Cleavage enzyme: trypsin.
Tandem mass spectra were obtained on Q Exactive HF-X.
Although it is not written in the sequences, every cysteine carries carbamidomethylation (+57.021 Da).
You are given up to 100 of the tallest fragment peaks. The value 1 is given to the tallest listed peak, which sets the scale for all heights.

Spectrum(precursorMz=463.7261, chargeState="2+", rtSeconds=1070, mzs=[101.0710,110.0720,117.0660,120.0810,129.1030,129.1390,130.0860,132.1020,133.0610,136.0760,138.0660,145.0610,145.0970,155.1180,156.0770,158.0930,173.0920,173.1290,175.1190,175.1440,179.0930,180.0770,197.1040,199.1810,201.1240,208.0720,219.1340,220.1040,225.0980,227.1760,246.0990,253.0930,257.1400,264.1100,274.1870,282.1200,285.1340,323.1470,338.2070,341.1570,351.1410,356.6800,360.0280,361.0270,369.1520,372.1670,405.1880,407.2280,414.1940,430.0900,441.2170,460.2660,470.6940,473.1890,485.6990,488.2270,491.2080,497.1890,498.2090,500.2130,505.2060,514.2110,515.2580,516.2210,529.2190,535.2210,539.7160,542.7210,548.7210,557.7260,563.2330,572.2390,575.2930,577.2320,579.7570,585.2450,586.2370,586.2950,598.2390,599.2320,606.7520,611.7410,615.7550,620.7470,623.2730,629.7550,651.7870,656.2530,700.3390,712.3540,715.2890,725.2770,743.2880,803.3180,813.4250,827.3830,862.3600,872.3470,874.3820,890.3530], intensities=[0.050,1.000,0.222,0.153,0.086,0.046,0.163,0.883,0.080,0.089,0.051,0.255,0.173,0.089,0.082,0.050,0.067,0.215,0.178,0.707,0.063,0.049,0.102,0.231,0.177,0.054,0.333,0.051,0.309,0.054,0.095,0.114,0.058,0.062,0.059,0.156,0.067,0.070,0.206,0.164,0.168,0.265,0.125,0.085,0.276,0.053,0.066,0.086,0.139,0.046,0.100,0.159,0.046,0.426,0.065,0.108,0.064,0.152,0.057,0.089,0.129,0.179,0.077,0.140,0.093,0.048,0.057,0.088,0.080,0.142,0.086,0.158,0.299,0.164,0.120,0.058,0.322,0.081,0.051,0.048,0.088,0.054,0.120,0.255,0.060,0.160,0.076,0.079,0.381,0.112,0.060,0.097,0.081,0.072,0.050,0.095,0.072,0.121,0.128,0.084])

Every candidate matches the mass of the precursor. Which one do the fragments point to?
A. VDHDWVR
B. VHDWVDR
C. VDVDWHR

Option A: VDHDWVR. How many b and y ions match? 8 for A, 4 for B and 5 for C.

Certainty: 99%
Identified fragments:
y_1: 175.12
y_2: 274.19
y_3: 460.27
y_4: 575.29
y_5: 712.35
y_5++: 356.68
y_6: 827.38
y_6++: 414.19
y_1-NH3: 158.09
y_6-H2O++: 405.19
imm(H): 110.07
Probably co-isolated: LINAGEGPR, 2+, precursor 463.76. Ions: b_2 227.18, y_5 515.26, y_6 586.30, y_7 700.34, y_8 813.43